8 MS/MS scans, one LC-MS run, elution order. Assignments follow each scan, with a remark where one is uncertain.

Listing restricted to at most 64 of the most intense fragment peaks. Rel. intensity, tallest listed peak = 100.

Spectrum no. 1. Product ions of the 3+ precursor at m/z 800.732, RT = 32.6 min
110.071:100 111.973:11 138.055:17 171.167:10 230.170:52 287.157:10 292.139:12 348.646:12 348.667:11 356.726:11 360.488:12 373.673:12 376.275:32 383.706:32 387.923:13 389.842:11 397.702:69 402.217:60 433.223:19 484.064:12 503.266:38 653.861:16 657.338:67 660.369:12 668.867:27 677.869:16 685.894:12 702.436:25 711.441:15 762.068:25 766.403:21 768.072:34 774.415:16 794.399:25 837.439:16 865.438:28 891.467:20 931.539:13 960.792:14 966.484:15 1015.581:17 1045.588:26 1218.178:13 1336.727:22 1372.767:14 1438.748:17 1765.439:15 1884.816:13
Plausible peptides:
  [TMT6plex]-GDTPGHATPGHGGATSS[Phospho]ARK[TMT6plex] (confidence 0.45)
  [TMT6plex]-GDTPGHATPGHGGATS[Phospho]SARK[TMT6plex] (confidence 0.30)
  [TMT6plex]-GDTPGHATPGHGGAT[Phospho]SSARK[TMT6plex] (confidence 0.15)
Positional isomers that this scan does not fully resolve.
Source protein: Splicing factor 3B subunit 1 (SF3B1, O75533)
Fragment annotation for the leading candidate:
y1 +K[TMT6plex] 376.275
b2 +[TMT6plex]-GD 402.217
b3 +T 503.266
b5 +PG 657.338
b6 +H 794.399
b6^2 397.702
b7 +A 865.438
b7^2 433.223
b8 +T 966.484
y7-H3PO4 931.539
y9-H3PO4 1045.588
y12-H3PO4 1336.727
y12-H3PO4^2 668.867
a6 766.403
a7 837.439
prec-H3PO4^3 768.072
internal PGH 292.139
immonium H 110.071
cleaved tag 230.170

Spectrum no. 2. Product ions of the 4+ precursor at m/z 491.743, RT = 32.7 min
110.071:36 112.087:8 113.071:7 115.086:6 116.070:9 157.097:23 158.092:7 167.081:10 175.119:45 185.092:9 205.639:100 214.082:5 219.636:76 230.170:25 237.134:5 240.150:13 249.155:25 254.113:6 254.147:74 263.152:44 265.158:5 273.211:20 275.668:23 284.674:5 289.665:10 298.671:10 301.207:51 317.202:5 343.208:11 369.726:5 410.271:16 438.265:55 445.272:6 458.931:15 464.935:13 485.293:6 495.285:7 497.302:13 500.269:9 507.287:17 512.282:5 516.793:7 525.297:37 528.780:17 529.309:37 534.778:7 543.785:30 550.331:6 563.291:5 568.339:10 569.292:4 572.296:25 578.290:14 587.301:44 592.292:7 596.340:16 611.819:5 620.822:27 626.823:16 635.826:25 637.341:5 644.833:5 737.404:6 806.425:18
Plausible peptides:
  [TMT6plex]-AHSAPSSGTSS[Phospho]RPGSIR (confidence 0.35)
  [TMT6plex]-AHSAPSSGT[Phospho]SSRPGSIR (confidence 0.30)
  [TMT6plex]-AHSAPSSGTS[Phospho]SRPGSIR (confidence 0.25)
  [TMT6plex]-AHSAPSS[Phospho]GTSSRPGSIR (confidence 0.10)
Positional isomers that this scan does not fully resolve.
Source protein: Kinesin-like protein KIFC3 (KIFC3, Q9BVG8)
Fragment annotation for the leading candidate:
y1 +R 175.119
y5 529.309
y5^2 265.158
y6^2 +R 343.208
b1 +[TMT6plex]-A 301.207
b2 +H 438.265
b2^2 219.636
b3 +S 525.297
b3^2 263.152
b4 +A 596.340
b4^2 298.671
y1-NH3 158.092
y5-NH3 512.282
y10-H3PO4^2 500.269
y11-H3PO4^2 543.785
y12-H3PO4^2 587.301
y13-H3PO4^2 635.826
b3-H2O 507.287
b3-H2O^2 254.147
b4-H2O^2 289.665
a1 273.211
a2 410.271
a3 497.302
a4 568.339
internal PS-CO 157.097
internal PS-H2O 167.081
internal PS 185.092
immonium H 110.071
immonium R-NH3 112.087
cleaved tag 230.170

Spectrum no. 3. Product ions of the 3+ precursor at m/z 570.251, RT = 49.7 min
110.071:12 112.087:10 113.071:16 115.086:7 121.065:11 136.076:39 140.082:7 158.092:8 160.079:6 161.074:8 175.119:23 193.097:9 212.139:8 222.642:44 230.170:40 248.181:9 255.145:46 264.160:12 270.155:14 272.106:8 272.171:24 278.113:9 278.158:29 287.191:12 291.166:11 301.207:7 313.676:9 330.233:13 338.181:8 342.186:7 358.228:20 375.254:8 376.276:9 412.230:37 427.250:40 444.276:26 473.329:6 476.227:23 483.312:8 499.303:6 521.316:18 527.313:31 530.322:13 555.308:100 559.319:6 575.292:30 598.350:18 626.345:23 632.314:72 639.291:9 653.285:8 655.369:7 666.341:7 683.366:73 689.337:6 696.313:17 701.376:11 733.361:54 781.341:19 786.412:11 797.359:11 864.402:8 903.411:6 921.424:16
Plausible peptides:
  [TMT6plex]-GAS[Phospho]QAGMTGYGM[Oxidation]PR (confidence 0.99)
Mods: a TMT 6/10/11-plex tag on the N-terminus, phosphorylation on S3 and oxidation on M12 | Theoretical neutral mass: 1707.7313 Da | Share of listed intensity explained: 64% | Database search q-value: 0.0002 | Order taken from the database: S3-Q4, A5-G6, G11-M12
Fragment annotation:
y1 +R 175.119
y2 +P 272.171
y4 +GM[Oxidation] 476.227
y5 +Y 639.291
y6 +G 696.313
y7 +T 797.359
b1 +[TMT6plex]-G 287.191
b2 +A 358.228
b4 +S[Phospho]Q 653.285
b6 +AG 781.341
y1-NH3 158.092
y2-NH3 255.145
y4-CH4SO 412.230
y5-CH4SO 575.292
y6-CH4SO 632.314
y7-CH4SO 733.361
y8-CH4SO 864.402
y9-CH4SO 921.424
b3-H3PO4 427.250
b4-H3PO4 555.308
b5-H3PO4 626.345
b6-H3PO4 683.366
a2 330.233
internal GYG 278.113
immonium R-NH3 112.087
immonium Y 136.076
cleaved tag 230.170

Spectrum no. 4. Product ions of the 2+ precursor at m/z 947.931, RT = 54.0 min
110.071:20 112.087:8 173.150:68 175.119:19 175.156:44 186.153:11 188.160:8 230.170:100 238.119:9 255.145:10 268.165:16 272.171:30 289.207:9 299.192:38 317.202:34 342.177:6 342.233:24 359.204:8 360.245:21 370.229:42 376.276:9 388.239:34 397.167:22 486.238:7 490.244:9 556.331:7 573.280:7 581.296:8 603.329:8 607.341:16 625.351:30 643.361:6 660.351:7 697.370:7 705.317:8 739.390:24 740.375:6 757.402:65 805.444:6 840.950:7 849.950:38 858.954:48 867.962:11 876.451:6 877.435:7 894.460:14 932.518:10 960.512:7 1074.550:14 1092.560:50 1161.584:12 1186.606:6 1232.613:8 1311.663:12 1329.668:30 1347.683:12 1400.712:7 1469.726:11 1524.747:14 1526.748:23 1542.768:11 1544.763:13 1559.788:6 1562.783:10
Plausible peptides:
  [TMT6plex]-S[Phospho]APAS[Phospho]PTHPGLMSPR (confidence 0.70)
  [TMT6plex]-S[Phospho]APASPT[Phospho]HPGLMSPR (confidence 0.30)
Positional isomers that this scan does not fully resolve.
Source protein: Forkhead box protein K1 (FOXK1, P85037)
Fragment annotation for the leading candidate:
y1 +R 175.119
y2 +P 272.171
y3 +S 359.204
y4 +M 490.244
y5 +L 603.329
y6 +G 660.351
y7 +P 757.402
y8 +H 894.460
y10 +PT 1092.560
b1 +[TMT6plex]-S[Phospho] 397.167
y2-NH3 255.145
y3-NH3 342.177
y7-H2O 739.390
y7-NH3 740.375
y8-H2O 876.451
y8-NH3 877.435
y10-H2O 1074.550
y11-H3PO4 1161.584
y11-H3PO4^2 581.296
y12-H3PO4 1232.613
y13-H3PO4 1329.668
y14-H3PO4 1400.712
b2-H3PO4 370.229
b5-H3PO4 705.317
internal PGL 268.165
internal PGLMS 486.238
immonium H 110.071
immonium R-NH3 112.087
cleaved tag 230.170

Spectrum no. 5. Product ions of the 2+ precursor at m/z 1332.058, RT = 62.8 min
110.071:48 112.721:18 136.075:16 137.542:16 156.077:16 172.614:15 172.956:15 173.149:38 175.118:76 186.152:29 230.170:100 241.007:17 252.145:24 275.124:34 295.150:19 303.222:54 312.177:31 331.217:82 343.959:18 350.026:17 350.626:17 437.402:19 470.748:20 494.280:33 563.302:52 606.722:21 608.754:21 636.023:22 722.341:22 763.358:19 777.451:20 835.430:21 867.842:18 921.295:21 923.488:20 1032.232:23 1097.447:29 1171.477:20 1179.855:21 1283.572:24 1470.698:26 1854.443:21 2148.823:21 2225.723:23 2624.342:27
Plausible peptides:
  [TMT6plex]-TYS[Phospho]EC[Carbamidomethyl]EDGTYSPEISWHHR (confidence 0.60)
  [TMT6plex]-TYSEC[Carbamidomethyl]EDGTYS[Phospho]PEISWHHR (confidence 0.15)
  [TMT6plex]-TYSEC[Carbamidomethyl]EDGTY[Phospho]SPEISWHHR (confidence 0.05)
  [TMT6plex]-TYSEC[Carbamidomethyl]EDGT[Phospho]YSPEISWHHR (confidence 0.05)
Positional isomers that this scan does not fully resolve.
Source protein: Phosphatidylserine synthase 1 (PTDSS1, P48651)
Fragment annotation for the leading candidate:
y1 +R 175.118
y2 +H 312.177
y5 +SWH 722.341
y6 +I 835.430
b1 +[TMT6plex]-T 331.217
b2 +Y 494.280
y2-NH3 295.150
b3-H3PO4 563.302
a1 303.222
immonium H 110.071
immonium Y 136.075
cleaved tag 230.170

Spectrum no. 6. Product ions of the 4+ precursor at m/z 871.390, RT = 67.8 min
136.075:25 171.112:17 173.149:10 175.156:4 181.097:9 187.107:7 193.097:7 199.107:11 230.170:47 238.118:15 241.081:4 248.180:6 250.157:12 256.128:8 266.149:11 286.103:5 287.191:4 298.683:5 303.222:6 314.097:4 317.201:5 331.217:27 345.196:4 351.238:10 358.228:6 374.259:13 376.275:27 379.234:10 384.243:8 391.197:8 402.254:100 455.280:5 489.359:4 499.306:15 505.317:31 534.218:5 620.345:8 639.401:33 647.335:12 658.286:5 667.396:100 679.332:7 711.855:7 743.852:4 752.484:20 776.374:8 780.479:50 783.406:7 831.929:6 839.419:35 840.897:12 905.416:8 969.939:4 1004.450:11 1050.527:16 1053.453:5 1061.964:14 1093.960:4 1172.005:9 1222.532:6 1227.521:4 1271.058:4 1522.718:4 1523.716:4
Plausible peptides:
  [TMT6plex]-TAPPALPTGYDS[Phospho]EEEEESRPM[Oxidation]SYDEK[TMT6plex] (confidence 0.60)
  [TMT6plex]-TAPPALPT[Phospho]GYDSEEEEESRPM[Oxidation]SYDEK[TMT6plex] (confidence 0.15)
  [TMT6plex]-TAPPALPTGY[Phospho]DSEEEEESRPM[Oxidation]SYDEK[TMT6plex] (confidence 0.10)
Positional isomers that this scan does not fully resolve.
Source protein: Bromodomain-containing protein 2 (BRD2, P25440)
Fragment annotation for the leading candidate:
y1 +K[TMT6plex] 376.275
y2 +E 505.317
y3 +D 620.345
y4 +Y 783.406
y9^2 679.332
y10^2 +E 743.852
b1 +[TMT6plex]-T 331.217
b2 +A 402.254
b3 +P 499.306
b5 +PA 667.396
b6 +L 780.479
y7-CH4SO 1050.527
y9-CH4SO^2 647.335
y10-CH4SO^2 711.855
y16-H3PO4^2 1093.960
b2-H2O 384.243
a1 303.222
a2 374.259
a5 639.401
a6 752.484
internal PT-CO 171.112
internal PT-H2O 181.097
internal PT 199.107
internal PTG-H2O 238.118
internal PTG 256.128
internal APP 266.149
internal PPAL 379.234
internal PTGYD 534.218
immonium Y 136.075
cleaved tag 230.170

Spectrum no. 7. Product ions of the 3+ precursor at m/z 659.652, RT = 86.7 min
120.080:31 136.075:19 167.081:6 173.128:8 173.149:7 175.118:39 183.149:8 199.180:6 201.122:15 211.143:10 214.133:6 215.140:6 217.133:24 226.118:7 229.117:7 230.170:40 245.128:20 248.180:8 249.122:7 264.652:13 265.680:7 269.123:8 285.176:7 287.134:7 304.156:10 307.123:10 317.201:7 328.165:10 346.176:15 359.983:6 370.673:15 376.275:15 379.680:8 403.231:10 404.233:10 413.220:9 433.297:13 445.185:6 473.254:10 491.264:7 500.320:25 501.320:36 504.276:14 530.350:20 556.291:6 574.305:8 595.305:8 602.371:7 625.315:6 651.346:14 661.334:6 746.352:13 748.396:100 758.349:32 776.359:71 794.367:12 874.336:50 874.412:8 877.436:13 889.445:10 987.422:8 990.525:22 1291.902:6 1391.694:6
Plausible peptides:
  [TMT6plex]-SSST[Phospho]SDILEPFTVER (confidence 0.55)
  [TMT6plex]-SSSTS[Phospho]DILEPFTVER (confidence 0.35)
  [TMT6plex]-SSS[Phospho]TSDILEPFTVER (confidence 0.05)
Positional isomers that this scan does not fully resolve.
Source protein: Ral GTPase-activating protein subunit alpha-1 (RALGAPA1, Q6GYQ0)
Fragment annotation for the leading candidate:
y1 +R 175.118
y3 +VE 403.231
y4 +T 504.276
y5 +F 651.346
y6 +P 748.396
y7 +E 877.436
y8 +L 990.525
b1 +[TMT6plex]-S 317.201
b2 +S 404.233
b3 +S 491.264
b6 +T[Phospho]SD 874.336
b7 +I 987.422
y2-NH3 287.134
b3-H2O 473.254
b4-H3PO4 574.305
b5-H3PO4 661.334
b6-H3PO4 776.359
b7-H3PO4 889.445
internal TV-CO 173.128
internal TV 201.122
internal PF-CO 217.133
internal DI 229.117
internal PF 245.128
internal FT 249.122
internal PFT-H2O 328.165
internal PFT 346.176
immonium F 120.080
cleaved tag 230.170

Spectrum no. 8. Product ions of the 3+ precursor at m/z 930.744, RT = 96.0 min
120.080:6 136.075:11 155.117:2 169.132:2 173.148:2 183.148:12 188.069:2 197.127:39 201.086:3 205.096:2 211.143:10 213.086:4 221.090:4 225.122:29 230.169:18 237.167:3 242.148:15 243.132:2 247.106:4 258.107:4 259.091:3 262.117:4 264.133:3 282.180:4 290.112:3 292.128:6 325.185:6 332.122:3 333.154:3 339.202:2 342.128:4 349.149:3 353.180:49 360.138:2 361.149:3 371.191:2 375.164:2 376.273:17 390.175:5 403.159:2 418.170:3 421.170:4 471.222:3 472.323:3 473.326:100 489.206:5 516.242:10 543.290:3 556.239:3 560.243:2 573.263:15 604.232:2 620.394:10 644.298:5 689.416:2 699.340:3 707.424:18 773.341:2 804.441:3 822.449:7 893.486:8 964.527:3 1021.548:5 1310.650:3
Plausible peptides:
  [Acetyl]-S[Phospho]LQYGAEET[Phospho]PLAGSYGAADSFPK[TMT6plex] (confidence 0.45)
  [Acetyl]-S[Phospho]LQYGAEETPLAGS[Phospho]YGAADSFPK[TMT6plex] (confidence 0.40)
  [Acetyl]-SLQYGAEET[Phospho]PLAGS[Phospho]YGAADSFPK[TMT6plex] (confidence 0.10)
Positional isomers that this scan does not fully resolve.
Source protein: Ras-related GTP-binding protein C (RRAGC, Q9HB90)
Fragment annotation for the leading candidate:
y1 +K[TMT6plex] 376.273
y2 +P 473.326
y2^2 237.167
y3 +F 620.394
y4 +S 707.424
y5 +D 822.449
y6 +A 893.486
y7 +A 964.527
y8 +G 1021.548
y4-H2O 689.416
y5-H2O 804.441
y11-H2O 1310.650
b2-H3PO4 225.122
b3-H3PO4 353.180
b4-H3PO4 516.242
b5-H3PO4 573.263
b6-H3PO4 644.298
b7-H3PO4 773.341
internal PL-CO 183.148
internal AE 201.086
internal PL 211.143
internal YG 221.090
internal LQ 242.148
internal GAE 258.107
internal EE 259.091
internal QY-CO 264.133
internal PLA 282.180
internal QY 292.128
internal PLAG 339.202
internal QYG 349.149
internal YGAE 421.170
immonium F 120.080
immonium Y 136.075
cleaved tag 230.169

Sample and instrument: The sample under study is from Homo sapiens. Sample details: material: biliary tract cancer cells; strain: KKU-100; time: 15 min; extract: Fe(III)-IMAC phosphopeptide enrichment. Cleaved with trypsin. Instrument of acquisition: Q Exactive.